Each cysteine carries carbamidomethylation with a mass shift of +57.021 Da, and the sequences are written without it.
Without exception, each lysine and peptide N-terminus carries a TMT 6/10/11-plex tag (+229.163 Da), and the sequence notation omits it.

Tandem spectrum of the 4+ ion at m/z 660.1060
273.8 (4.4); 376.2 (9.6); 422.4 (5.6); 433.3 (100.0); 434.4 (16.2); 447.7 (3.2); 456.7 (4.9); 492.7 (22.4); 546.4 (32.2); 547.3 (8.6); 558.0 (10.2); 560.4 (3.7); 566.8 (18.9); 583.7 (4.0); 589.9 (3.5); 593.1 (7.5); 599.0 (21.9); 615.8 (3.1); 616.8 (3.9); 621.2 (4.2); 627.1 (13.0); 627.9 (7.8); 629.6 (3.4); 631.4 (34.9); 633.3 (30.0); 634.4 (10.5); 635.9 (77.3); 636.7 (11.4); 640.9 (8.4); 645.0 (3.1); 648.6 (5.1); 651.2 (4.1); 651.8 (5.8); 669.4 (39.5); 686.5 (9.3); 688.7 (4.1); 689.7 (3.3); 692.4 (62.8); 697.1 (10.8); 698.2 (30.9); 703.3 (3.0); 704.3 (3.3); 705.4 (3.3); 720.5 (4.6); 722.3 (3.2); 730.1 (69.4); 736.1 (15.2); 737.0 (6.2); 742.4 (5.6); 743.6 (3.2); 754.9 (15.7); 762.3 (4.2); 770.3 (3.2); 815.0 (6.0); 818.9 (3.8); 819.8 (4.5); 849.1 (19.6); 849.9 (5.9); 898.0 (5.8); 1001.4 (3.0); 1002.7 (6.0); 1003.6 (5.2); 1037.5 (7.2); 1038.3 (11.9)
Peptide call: GDIGGLTSALDNQRS(ph)PLSLGK - very likely
Formula: C104[13C]8H192N29[15N]2O39P
Matched intensity: 39%
Protein: Voltage-dependent R-type calcium channel subunit alpha-1E (Cacna1e, Q61290)
Protein's organism: Mus musculus
Matched peaks: 376.2 = y1 | 433.3 = y2 | 434.4 = y2 13C | 546.4 = y3 | 547.3 = y3 13C | 558.0 = b10++ | 599.0 = y9-H3PO4++ or y14+++ | 633.3 = y4 | 634.4 = y4 13C | 635.9 = precursor-H3PO4++++ | 742.4 = b6 | 849.1 = b15-H3PO4++ or y14-H3PO4++ | 1001.4 = b9

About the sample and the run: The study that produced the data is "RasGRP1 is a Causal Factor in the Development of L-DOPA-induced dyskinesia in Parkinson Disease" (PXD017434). The sample material stems from Mus musculus. The study asks how striatal RasGRP1 contributes to L-DOPA-induced dyskinesia in a 6-hydroxydopamine lesioned mouse model of Parkinson disease. Striatum from wild type and RasGRP1 knockout mice treated with L-DOPA was analysed by TMT-labelled phosphoproteomics, with both genotypes multiplexed in each plex. Protein cleavage by trypsin. For these measurements the instrument was Orbitrap Fusion and fragmentation was done by CID. The fragment scans are low resolution (about ±0.5 m/z).